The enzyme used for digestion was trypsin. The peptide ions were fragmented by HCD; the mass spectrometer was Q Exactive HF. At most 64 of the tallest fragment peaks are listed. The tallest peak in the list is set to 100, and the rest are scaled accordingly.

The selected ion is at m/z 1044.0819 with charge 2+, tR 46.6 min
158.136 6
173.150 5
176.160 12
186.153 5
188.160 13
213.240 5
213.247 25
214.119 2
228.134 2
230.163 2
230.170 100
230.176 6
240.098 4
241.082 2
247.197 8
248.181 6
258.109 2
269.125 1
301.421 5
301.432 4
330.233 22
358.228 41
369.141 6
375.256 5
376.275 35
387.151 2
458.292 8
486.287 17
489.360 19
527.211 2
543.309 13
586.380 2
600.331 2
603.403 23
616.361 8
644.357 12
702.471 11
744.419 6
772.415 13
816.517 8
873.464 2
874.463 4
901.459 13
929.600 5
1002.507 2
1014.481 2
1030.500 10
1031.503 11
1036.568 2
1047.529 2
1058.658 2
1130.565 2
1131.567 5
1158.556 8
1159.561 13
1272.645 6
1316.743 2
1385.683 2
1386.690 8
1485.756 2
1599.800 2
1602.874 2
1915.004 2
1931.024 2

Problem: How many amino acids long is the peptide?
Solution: Length: 14 residues.

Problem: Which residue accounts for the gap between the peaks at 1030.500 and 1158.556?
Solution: Here the gap is 128.056, a match for glutamine (Q) with its residue mass of 128.059.

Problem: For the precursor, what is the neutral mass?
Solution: Neutral mass: 2086.149 Da; formula: (m/z − 1.00728) × 2.

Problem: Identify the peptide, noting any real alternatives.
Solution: [+229.1629]-QQGTQEEQLNVNLK[+229.1629] (prob. 99%)

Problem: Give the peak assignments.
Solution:
214.12  NV internal
228.13  LN internal
230.17  whole tag
240.10  QE-H2O internal
258.11  QE internal
330.23  a1
358.23  b1
369.14  QEE-H2O internal
376.28  y1
387.15  QEE internal
458.29  a2
486.29  b2
489.36  y2
543.31  b3
586.38  y3-NH3
603.40  y3
616.36  a4
644.36  b4
702.47  y4
744.42  a5
772.42  b5
816.52  y5
873.46  a6
901.46  b6
929.60  y6
1002.51  a7
1030.50  b7
1031.50  b7 isotope
1130.57  a8
1158.56  b8
1385.68  b10

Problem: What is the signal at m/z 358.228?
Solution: The ion b1 accounts for m/z 358.228: the first residue (Q), charge 1+.

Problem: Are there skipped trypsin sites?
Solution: Zero.